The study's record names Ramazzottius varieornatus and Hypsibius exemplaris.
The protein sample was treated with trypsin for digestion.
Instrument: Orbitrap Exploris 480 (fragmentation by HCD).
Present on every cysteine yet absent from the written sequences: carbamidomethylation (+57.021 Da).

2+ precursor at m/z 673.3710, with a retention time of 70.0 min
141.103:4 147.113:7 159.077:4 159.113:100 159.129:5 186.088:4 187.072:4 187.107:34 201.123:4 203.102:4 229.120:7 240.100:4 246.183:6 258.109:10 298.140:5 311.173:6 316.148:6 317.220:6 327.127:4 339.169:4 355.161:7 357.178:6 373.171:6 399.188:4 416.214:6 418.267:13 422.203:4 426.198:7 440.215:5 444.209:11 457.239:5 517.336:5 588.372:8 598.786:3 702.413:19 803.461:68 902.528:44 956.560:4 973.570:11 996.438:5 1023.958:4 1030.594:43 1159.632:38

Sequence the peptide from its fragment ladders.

Precursor m/z 673.3710, charge 2+, neutral mass 1344.727 Da.

y series, C-terminal residue first, counted from water plus a proton (19.018):
y1 147.113: +128.095 = K
y2 246.183: +99.070 = V
y3 317.220: +71.037 = A
y4 418.267: +101.047 = T
y5 517.336: +99.069 = V
y6 588.372: +71.036 = A
y7 702.413: +114.041 = N
y8 803.461: +101.048 = T
y9 902.528: +99.067 = V
y10 973.570: +71.042 = A
y11 1030.594: +57.024 = G
y12 1159.632: +129.038 = E
Last y ion to MH+: 186.10 = tentatively S + V, order unknown

The b series is read from the N-terminus and starts from a proton (1.007):
b2 187.107: +186.100 = tentatively S + V, order unknown
b3 316.148: +129.041 = E
b4 373.171: +57.023 = G
b5 444.209: +71.038 = A

Reading, N- to C-terminus: <186.100>EGAVTNAVTAVK (unresolved stretches are given as masses).

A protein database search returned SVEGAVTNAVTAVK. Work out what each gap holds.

Gap 186.100 -> SV (186.100)
The whole peptide comes to 1344.725 Da, against 1344.727 measured.

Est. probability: 99%
Peak labels: 147.113 = y(1)+, 159.077 = internal-EG-CO, 159.113 = a(2)+, 186.088 = internal-NA, 187.072 = internal-EG, 187.107 = b(2)+, 201.123 = internal-VT, 229.120 = internal-VE, 240.100 = internal-EGA-H2O, 246.183 = y(2)+, 258.109 = internal-EGA, 298.140 = b(3)-H2O+, 316.148 = b(3)+, 317.220 = y(3)+, 355.161 = b(4)-H2O+, 357.178 = internal-VEGA, 373.171 = b(4)+, 416.214 = a(5)+, 418.267 = y(4)+, 426.198 = b(5)-H2O+, 444.209 = b(5)+, 517.336 = y(5)+, 588.372 = y(6)+, 702.413 = y(7)+, 803.461 = y(8)+, 902.528 = y(9)+, 973.570 = y(10)+, 1030.594 = y(11)+, 1159.632 = y(12)+